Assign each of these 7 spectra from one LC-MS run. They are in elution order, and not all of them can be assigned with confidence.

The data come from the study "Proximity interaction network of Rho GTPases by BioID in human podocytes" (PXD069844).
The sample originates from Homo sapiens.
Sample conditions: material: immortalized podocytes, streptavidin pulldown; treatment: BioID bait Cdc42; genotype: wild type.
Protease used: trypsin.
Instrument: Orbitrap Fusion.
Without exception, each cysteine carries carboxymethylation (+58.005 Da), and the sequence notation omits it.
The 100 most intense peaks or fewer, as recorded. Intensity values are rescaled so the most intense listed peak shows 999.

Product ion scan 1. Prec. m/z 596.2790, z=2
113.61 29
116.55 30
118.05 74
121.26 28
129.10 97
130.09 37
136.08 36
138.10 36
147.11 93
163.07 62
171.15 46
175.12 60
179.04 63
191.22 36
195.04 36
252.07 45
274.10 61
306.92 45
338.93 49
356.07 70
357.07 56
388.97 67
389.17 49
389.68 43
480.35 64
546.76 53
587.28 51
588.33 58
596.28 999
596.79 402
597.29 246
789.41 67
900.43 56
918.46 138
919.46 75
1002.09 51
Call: unknown

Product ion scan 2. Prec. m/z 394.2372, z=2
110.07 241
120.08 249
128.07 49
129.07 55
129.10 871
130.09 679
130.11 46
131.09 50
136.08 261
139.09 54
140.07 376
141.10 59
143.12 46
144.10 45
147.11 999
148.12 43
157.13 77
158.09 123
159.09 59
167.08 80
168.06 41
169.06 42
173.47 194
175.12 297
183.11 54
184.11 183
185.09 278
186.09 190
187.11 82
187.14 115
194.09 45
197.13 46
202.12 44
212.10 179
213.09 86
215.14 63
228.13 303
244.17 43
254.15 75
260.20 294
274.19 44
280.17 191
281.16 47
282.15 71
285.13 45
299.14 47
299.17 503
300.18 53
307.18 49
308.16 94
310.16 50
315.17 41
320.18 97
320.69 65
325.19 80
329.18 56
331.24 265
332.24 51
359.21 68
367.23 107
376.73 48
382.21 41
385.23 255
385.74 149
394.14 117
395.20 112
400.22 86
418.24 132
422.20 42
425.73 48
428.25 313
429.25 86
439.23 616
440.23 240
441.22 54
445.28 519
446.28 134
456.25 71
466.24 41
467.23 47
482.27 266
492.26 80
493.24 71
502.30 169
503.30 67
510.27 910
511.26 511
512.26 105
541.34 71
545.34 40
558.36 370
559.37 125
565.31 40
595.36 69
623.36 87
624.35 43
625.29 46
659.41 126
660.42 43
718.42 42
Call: QTLNAIK
Match confidence: 98%
Next best: none
Annotation:
y1: 147.11
b5-H2O: 510.27
y1-H2O: 129.10
y1-NH3: 130.09
b4-H2O: 439.23
y4: 445.28
int(LNA): 299.17
y5: 558.36
y4-NH3: 428.25
y2: 260.20
y3: 331.24
parent-H2O++: 385.23
b2-H2O: 212.10
parent-H2O++ iso1: 385.74
y4 iso1: 446.28
y6: 659.41
y5 iso1: 559.37
b6-H2O: 623.36
b2-NH3: 213.09
int(TLNA): 400.22
y4-NH3 iso1: 429.25
b3-H2O: 325.19
y5-NH3: 541.34
int(TLN): 329.18
int(LNA) iso1: 300.18
y3 iso1: 332.24
y1-NH3 iso1: 131.09
y1-H2O iso1: 130.11
a2: 202.12
y1 iso1: 148.12
y6 iso1: 660.42

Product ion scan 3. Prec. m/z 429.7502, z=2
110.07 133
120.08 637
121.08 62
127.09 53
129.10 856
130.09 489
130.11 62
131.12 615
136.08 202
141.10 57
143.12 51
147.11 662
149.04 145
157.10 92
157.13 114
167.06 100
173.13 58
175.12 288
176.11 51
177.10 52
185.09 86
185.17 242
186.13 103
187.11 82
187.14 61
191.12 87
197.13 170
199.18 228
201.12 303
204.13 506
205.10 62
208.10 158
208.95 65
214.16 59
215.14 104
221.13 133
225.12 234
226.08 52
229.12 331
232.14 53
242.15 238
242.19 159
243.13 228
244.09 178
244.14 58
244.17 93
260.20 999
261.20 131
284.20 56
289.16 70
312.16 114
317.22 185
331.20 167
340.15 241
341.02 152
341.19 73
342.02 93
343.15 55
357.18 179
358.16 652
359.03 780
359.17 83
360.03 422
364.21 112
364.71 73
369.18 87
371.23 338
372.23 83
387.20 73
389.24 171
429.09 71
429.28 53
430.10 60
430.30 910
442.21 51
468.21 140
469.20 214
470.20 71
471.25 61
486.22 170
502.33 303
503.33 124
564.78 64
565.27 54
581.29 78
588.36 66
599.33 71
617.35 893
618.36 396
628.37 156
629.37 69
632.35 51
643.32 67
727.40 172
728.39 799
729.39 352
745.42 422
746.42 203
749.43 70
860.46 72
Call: LQDLELK
Match confidence: 95%
Next best: none
Annotation:
y2: 260.20
y5: 617.35
y1-H2O: 129.10
y6-NH3: 728.39
y1: 147.11
int(DLE): 358.16
y1-NH3: 130.09
y6: 745.42
y5 iso1: 618.36
y6-NH3 iso1: 729.39
y3-H2O: 371.23
y4: 502.33
b3-NH3: 340.15
b2: 242.15
b2-NH3: 225.12
y6 iso1: 746.42
b3: 357.18
y6-H2O: 727.40
y3: 389.24
int(QDLE): 486.22
y2-H2O: 242.19
y2 iso1: 261.20
y4 iso1: 503.33
y6-H2O++: 364.21
int(DLE) iso1: 359.17
y3-H2O iso1: 372.23
b5-H2O: 581.29
y6-H2O++ iso1: 364.71
y1-H2O iso1: 130.11
a2: 214.16

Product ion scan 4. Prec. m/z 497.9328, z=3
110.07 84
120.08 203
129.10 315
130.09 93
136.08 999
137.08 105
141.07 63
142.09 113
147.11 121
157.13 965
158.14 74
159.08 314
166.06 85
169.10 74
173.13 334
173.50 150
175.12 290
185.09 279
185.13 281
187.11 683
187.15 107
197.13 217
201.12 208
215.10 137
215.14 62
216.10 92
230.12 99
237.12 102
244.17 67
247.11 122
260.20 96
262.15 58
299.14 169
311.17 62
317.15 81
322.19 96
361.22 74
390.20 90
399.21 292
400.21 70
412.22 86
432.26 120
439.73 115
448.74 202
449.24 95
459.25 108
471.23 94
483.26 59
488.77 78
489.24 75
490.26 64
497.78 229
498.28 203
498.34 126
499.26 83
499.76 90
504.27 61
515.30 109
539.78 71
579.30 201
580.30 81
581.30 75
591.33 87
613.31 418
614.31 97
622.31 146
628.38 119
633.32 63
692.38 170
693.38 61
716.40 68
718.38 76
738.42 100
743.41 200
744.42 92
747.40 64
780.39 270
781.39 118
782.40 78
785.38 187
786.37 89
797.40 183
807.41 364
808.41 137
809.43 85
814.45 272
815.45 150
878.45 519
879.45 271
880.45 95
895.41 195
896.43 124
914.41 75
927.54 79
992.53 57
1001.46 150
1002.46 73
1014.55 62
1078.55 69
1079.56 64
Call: KRVETALESCGLK
Match confidence: 45%
Next best: none
Annotation:
y8: 878.45
y7: 807.41
y1-H2O: 129.10
y8 iso1: 879.45
b10-H2O++: 579.30
y7 iso1: 808.41
y1: 147.11
y8++: 439.73
y2: 260.20
y8 iso2: 880.45
y1-NH3: 130.09
b8: 927.54
b9: 1014.55

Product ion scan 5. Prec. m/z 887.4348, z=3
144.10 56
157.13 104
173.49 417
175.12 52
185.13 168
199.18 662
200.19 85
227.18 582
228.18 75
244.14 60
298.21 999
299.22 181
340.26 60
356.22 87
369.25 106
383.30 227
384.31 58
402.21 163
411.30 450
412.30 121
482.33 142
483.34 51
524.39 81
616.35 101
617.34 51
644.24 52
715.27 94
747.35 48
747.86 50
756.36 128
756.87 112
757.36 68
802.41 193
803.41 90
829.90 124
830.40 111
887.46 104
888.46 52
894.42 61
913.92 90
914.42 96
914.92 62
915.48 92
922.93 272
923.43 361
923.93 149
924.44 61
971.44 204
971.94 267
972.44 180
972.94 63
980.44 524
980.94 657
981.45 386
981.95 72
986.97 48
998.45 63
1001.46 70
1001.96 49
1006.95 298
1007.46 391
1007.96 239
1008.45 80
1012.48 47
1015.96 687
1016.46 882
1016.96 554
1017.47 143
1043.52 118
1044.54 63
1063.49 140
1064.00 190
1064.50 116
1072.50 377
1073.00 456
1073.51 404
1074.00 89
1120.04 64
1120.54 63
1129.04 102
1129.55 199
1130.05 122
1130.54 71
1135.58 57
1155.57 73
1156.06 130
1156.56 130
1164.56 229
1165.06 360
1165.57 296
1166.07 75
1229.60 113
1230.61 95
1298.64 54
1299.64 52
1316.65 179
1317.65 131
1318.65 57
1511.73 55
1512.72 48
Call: unknown

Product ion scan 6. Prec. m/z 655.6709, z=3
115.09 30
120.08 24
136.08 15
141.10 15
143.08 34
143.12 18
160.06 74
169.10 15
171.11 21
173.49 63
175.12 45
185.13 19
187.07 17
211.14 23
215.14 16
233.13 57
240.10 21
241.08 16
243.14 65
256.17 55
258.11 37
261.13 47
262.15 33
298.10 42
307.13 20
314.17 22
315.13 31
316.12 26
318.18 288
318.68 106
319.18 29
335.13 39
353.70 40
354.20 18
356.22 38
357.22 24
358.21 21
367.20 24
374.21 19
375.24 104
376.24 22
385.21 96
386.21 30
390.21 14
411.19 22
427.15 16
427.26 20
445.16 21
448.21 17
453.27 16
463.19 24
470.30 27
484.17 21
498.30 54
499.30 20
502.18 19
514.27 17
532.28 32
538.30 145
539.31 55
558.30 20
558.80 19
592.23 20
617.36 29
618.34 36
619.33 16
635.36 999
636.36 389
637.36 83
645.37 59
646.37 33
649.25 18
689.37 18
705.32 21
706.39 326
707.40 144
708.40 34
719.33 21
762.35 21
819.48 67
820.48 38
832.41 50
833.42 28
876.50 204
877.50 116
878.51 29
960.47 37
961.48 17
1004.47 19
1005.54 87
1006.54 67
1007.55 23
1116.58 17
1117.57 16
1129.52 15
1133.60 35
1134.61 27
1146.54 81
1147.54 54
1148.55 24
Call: EGSRFLVFDHAPFSSIR
Match confidence: 30%
Next best: none
Annotation:
y6: 706.39
y6 iso1: 707.40
y3: 375.24
y1: 175.12
y6++: 353.70
y6 iso2: 708.40
Imm-F: 120.08
y3 iso1: 376.24
y3-NH3: 358.21
y6++ iso1: 354.20
y6-NH3: 689.37
b2: 187.07

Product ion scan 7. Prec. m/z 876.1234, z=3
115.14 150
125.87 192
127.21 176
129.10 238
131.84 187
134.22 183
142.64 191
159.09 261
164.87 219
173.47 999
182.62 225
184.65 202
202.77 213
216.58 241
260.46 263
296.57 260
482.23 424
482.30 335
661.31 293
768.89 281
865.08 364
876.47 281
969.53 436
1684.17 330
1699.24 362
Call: no confident match